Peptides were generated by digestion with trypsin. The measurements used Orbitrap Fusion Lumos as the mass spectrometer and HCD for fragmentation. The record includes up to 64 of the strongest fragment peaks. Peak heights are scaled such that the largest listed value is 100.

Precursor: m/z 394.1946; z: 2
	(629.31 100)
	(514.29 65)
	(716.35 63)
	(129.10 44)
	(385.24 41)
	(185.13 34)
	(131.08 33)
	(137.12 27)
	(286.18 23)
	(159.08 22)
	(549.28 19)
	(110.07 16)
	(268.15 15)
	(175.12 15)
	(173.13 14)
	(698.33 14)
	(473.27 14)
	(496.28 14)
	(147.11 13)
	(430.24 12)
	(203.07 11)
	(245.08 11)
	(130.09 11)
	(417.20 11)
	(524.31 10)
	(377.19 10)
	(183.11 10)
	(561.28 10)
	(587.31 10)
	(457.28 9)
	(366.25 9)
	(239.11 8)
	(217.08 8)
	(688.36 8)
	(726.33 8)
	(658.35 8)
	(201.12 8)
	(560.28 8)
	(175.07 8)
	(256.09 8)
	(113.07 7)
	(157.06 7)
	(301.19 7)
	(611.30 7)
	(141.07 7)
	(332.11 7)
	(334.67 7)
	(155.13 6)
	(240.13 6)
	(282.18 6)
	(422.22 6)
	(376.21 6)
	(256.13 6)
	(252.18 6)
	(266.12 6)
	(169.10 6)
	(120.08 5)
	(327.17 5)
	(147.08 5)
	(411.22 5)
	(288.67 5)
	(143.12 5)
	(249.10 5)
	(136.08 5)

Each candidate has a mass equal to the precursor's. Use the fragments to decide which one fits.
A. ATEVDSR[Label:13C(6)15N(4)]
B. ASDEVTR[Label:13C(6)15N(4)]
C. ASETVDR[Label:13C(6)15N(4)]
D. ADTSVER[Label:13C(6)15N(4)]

Choice B (ASDEVTR[Label:13C(6)15N(4)]).

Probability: 0.99
Assignments:
y5 629.31
y4 514.29
y6 716.35
y3 385.24
y1 185.13
a2 131.08
y2 286.18
b2 159.08
internal VT-CO 173.13
y6-H2O 698.33
y4-H2O 496.28
internal SD 203.07
internal DE 245.08
internal VT-H2O 183.11
internal DE-CO 217.08
internal VT 201.12
internal SD-CO 175.07
b3-H2O 256.09
y5-H2O 611.30
b2-H2O 141.07
internal SDE 332.11